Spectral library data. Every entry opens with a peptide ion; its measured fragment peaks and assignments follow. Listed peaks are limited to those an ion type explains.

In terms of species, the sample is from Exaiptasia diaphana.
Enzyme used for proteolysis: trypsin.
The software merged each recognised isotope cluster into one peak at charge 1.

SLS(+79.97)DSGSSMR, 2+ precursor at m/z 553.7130
112.088:0.042 [R-NH3 immonium]
157.109:0.036 [y1-H2O]
158.093:0.086 [y1-NH3]
173.129:1.000 [a2]
175.120:0.339 [y1]
185.056:0.056 [internal DS-H2O]
201.124:0.189 [b2]
203.067:0.022 [internal DS]
270.146:0.074 [b3-H3PO4]
289.135:0.034 [y2-NH3]
306.160:0.053 [y2]
376.167:0.024 [y3-NH3]
385.174:0.064 [b4-H3PO4]
393.193:0.129 [y3]
480.225:0.145 [y4]
504.729:0.058 [precursor-H3PO4++]
537.247:0.419 [y5]
606.269:0.070 [y6-H2O]
624.279:0.755 [y6]
721.294:0.048 [y7-H2O]
739.307:0.281 [y7]
808.328:0.932 [y8-H3PO4]
906.305:0.022 [y8]
Probability correct: 99%